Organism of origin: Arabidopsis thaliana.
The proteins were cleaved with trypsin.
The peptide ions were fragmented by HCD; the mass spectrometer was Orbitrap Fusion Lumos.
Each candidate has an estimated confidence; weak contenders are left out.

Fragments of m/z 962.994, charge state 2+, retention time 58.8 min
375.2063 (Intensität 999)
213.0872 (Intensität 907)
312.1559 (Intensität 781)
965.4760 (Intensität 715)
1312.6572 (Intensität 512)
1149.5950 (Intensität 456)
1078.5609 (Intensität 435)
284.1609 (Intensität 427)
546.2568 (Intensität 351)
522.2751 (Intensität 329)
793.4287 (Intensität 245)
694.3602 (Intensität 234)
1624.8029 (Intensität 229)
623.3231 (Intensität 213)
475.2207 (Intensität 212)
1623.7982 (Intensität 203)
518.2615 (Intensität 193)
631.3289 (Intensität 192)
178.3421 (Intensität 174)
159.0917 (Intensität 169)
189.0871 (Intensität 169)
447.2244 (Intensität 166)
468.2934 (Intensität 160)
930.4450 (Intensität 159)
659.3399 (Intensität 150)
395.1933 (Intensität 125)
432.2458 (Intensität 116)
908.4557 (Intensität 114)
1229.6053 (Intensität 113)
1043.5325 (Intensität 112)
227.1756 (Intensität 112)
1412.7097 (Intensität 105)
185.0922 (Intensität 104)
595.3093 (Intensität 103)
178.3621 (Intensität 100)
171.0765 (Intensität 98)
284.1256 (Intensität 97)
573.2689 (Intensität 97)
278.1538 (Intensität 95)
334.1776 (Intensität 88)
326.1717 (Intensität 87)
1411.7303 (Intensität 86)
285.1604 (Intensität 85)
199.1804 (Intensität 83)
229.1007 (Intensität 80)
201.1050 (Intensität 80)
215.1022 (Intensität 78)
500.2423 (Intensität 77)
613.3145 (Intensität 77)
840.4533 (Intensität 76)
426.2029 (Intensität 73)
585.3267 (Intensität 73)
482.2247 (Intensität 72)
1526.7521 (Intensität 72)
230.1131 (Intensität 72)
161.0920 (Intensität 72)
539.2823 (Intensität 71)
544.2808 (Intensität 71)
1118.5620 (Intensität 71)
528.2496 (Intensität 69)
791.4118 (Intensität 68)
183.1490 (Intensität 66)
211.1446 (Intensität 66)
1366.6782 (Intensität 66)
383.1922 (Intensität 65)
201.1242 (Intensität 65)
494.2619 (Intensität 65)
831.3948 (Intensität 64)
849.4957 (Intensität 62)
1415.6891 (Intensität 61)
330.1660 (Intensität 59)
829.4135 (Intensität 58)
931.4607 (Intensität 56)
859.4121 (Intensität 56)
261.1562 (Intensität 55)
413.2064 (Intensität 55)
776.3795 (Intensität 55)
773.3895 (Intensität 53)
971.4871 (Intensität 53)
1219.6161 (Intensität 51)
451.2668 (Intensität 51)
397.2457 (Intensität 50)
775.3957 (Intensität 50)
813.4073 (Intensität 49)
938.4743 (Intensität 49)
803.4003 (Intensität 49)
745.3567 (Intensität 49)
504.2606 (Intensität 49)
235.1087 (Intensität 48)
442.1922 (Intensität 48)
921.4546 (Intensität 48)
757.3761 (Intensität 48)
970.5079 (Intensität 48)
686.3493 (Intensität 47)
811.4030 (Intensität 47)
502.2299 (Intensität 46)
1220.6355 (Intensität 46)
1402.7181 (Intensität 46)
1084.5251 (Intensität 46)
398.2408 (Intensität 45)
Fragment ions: a2 (161.0920) | b2-H2O (171.0765) | int(LP-CO) (183.1490) | int(PD-CO) (185.0922) | b2 (189.0871) | int(PM-CO) (201.1050) | int(SL) (201.1242) | int(LP) (211.1446) | int(PD) (213.0872) | int(DV) (215.1022) | int(PM) (229.1007) | int(YA) (235.1087) | y2 (278.1538) | b3-H2O (284.1609) | int(PDV) (312.1559) | int(LPD) (326.1717) | int(VYA) (334.1776) | y3 (375.2063) | int(SLPD) (413.2064) | int(PDVY) (475.2207) | y4-H2O (504.2606) | y4 (522.2751) | int(PDVYA) (546.2568) | a6 (585.3267) | b6-H2O (595.3093) | b6 (613.3145) | y5 (623.3231) | int(PDVYAI) (659.3399) | y6 (694.3602) | b7 (776.3795) | y7 (793.4287) | y15-H2O^2+ (803.4003) | b8-H2O (829.4135) | y8 (908.4557) | y9 (965.4760) | y10 (1078.5609) | y11 (1149.5950) | y12 (1312.6572) | y13 (1411.7303) | y14 (1526.7521) | y15 (1623.7982) | y15 isotope (1624.8029)
Interpretation: TSLPDVYAIGDVATFPMK
Conf.: 99%
Calculated monoisotopic mass: 1923.9652 Da
Share of listed intensity explained: 67%
Backbone bonds with an ion: 15 of 17
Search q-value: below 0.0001
Residues whose order the peaks leave open: T1-S2, M17-K18
Likely co-fragmented peptide: ILVNAWWLANNPNSWK (2+), giving b2 (227.1756) | y7 (859.4121) | y8 (930.4450) | y9 (1043.5325) | y10 (1229.6053) | y11 (1415.6891)